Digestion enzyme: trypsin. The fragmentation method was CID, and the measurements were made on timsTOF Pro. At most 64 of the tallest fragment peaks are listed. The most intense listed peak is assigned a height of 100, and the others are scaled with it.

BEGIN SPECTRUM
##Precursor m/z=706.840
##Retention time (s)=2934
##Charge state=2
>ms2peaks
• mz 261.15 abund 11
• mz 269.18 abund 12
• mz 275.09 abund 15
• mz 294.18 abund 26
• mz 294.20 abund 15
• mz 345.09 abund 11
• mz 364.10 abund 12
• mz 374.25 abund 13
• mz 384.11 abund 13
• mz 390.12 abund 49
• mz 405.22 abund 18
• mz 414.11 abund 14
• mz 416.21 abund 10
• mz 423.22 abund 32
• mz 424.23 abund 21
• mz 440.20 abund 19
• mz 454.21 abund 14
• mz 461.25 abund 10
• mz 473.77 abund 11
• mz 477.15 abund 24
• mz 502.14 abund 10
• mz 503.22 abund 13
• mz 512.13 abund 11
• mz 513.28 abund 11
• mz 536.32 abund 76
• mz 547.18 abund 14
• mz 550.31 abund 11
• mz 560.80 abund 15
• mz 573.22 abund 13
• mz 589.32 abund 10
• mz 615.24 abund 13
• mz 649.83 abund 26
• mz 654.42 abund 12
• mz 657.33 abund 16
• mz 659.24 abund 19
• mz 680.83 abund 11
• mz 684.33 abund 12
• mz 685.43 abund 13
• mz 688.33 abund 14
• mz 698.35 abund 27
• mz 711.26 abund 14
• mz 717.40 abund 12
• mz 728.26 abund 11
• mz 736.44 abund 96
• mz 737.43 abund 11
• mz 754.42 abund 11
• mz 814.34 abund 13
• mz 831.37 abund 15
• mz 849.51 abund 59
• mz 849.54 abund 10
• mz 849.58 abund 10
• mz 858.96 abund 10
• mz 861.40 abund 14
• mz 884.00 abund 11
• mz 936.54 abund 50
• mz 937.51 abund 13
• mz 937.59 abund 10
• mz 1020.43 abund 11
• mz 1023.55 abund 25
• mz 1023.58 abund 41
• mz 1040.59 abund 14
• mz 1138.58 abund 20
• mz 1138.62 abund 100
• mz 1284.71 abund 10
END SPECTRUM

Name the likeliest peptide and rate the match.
{"(cam)-GC(cam)DSSLSILEFK": "90%"}

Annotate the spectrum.
* 294.18 = y2
* 423.22 = y3
* 536.32 = y4
* 736.44 = y6
* 849.51 = y7
* 936.54 = y8
* 1023.58 = y9
* 1138.58 = y10
* 649.83 = y11++
* 275.09 = b2
* 390.12 = b3
* 477.15 = b4
* 405.22 = y3-H2O
* 560.80 = y10-H2O++
* 659.24 = b6-H2O